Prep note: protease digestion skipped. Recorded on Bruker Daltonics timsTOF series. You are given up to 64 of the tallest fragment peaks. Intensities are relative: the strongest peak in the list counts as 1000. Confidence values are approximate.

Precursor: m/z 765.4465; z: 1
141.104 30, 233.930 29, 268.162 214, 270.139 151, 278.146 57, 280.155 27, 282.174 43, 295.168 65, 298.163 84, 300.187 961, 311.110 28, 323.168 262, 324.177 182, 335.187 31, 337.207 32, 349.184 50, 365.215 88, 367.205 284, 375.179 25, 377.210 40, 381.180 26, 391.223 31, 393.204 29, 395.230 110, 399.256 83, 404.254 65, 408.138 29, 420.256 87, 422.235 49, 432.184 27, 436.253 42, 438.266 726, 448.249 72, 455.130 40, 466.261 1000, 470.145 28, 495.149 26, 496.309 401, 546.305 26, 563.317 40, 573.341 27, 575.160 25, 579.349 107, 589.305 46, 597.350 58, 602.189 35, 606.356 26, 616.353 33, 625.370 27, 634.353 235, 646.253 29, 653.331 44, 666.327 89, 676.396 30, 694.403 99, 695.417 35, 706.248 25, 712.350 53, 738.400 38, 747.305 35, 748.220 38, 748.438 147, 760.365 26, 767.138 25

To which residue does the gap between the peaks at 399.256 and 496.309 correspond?
The interval measures 97.053 and matches proline (P), residue mass 97.053.

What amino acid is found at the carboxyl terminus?
That is leucine or isoleucine (L/I).

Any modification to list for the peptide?
No modification to report.

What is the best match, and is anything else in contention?
APTPVPAL - confident, 99%

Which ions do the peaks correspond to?
y3 at 300.187, y4 at 399.256, y5 at 496.309, y6 at 597.350, y7 at 694.403, b3 at 270.139, b4 at 367.205, b5 at 466.261, b6 at 563.317, b7 at 634.353, y3-18 at 282.174, y6-18 at 579.349, y7-18 at 676.396, b4-18 at 349.184, b5-18 at 448.249, b7-18 at 616.353, a2 at 141.104, a5 at 438.266, a7 at 606.356, p-17 at 748.438, VPA internal at 268.162, PVPA internal at 365.215, PTPV internal at 395.230, y7 isotope at 695.417

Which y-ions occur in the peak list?
y3, y4, y5, y6 and y7.

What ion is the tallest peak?
At m/z 466.261: b5, corresponding to the first 5 residues (APTPV), charge 1+.